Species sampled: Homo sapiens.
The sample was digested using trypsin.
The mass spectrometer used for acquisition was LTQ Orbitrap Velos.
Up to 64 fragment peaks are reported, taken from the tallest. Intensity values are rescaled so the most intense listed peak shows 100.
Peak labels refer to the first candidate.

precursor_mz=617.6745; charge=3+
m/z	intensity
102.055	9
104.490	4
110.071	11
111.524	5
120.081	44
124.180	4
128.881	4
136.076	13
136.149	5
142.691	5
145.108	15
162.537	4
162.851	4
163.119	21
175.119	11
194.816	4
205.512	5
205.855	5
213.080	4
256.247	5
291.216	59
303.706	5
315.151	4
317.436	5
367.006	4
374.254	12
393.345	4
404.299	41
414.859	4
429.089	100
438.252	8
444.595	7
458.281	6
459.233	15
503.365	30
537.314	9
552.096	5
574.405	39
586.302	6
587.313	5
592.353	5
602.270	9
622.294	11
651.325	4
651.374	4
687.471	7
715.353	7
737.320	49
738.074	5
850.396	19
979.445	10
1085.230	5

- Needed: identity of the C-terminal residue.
  K, that is, lysine.

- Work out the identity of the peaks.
  y1	291.22
b5	737.32
y2	404.30
y4	574.41
y3	503.37
b6	850.40
intact tag	145.11
b3	459.23
imm Y	136.08
b4	622.29
b7	979.45
imm E	102.06

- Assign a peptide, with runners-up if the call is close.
  [+144.1021]-ENAYDLEANLAVLK[+144.1021] (99%)

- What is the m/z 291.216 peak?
  At m/z 291.216: y1, corresponding to the last residue (K), charge 1+.